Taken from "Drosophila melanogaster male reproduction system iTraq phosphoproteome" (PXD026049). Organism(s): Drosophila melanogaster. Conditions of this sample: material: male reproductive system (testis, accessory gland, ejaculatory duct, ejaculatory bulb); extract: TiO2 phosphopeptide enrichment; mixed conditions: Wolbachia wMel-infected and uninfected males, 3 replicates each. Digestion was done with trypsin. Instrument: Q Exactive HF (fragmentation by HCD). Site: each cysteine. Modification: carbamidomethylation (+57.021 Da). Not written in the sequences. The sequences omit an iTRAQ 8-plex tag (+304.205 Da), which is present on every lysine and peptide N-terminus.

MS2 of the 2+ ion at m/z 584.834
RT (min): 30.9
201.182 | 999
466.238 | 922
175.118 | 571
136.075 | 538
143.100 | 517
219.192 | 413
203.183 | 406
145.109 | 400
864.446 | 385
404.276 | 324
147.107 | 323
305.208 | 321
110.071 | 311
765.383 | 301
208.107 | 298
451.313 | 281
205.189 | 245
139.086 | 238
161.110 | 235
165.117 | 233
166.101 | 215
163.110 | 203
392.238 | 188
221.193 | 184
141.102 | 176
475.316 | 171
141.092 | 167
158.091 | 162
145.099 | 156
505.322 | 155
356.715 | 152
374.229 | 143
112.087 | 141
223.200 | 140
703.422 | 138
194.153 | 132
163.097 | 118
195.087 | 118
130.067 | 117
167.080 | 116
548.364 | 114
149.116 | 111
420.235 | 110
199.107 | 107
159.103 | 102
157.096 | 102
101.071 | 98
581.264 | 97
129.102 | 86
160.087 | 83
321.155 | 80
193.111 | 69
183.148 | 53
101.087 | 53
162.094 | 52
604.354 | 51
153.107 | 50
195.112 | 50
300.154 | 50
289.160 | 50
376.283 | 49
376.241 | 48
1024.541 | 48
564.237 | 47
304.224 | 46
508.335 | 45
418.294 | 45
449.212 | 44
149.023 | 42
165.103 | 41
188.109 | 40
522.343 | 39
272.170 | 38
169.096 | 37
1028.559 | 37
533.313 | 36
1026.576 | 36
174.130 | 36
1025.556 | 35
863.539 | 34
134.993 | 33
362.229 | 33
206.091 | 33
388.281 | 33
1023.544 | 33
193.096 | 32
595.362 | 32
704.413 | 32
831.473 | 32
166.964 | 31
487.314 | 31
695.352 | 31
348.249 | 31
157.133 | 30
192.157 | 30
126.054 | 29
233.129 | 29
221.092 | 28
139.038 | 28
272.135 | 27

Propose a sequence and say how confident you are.
VAIDAGYR
Estimated confidence: high, 98%

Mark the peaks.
{"112.087": "imm. R-NH3", "136.075": "imm. Y", "158.091": "y1-NH3", "175.118": "y1", "300.154": "internal-AID", "321.155": "y2-NH3", "376.283": "a1", "404.276": "b1", "449.212": "y4-NH3", "466.238": "y4", "475.316": "b2", "564.237": "y5-NH3", "581.264": "y5", "703.422": "b4", "765.383": "y7", "831.473": "b6"}

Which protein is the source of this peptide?
Aldo-keto reductase 1B (Ar1, M9PF61), residues 69 to 76.

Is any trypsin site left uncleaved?
No.

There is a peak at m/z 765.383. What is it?
The ion y7 accounts for m/z 765.383: the last 7 residues (AIDAGYR), charge 1+.